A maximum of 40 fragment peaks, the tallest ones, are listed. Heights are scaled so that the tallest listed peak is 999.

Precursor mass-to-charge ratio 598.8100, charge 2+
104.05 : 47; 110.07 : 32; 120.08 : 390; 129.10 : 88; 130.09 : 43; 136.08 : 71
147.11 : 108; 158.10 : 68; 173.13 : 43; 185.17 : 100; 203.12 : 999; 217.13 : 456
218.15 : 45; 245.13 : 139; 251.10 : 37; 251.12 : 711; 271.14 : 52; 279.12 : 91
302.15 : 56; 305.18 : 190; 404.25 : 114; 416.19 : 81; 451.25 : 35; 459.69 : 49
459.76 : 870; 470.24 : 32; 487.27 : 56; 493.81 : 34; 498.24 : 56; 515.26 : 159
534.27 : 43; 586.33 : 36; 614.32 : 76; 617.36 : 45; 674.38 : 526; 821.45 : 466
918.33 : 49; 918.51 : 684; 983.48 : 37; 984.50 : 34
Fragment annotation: 104.05 is imm M, 120.08 is imm F, 129.10 is y(1)-H2O, 130.09 is y(1)-NH3, 147.11 is y(1), 217.13 is int PF-CO, 218.15 is y(2), 245.13 is int PF, 251.12 is a(2), 271.14 is int GNV, 279.12 is b(2), 302.15 is int PFG, 305.18 is y(3), 404.25 is y(4), 416.19 is int PFGN, 451.25 is y(9)-NH3++, 459.76 is y(9)++, 515.26 is int PFGNV, 617.36 is y(6), 674.38 is y(7), 821.45 is y(8), 918.51 is y(9)
Plausible peptides:
1. FMPFGNVVSAK (99%)
PTMs: none
Molecular formula: C56H85N13O14S
Calculated mass: 1195.6060 Da
Cleavages seen: 8 of 10
Protein's organism: Homo sapiens
Measured neutral mass: 1195.605 Da

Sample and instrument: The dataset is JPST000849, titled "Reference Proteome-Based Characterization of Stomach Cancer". The sample was obtained from Homo sapiens. Experimental condition: strain: SNU-1; material: cells; health: stomach cancer; fraction: fraction 7. The sample was digested using trypsin. The fragmentation method was HCD, and the measurements were made on Q Exactive.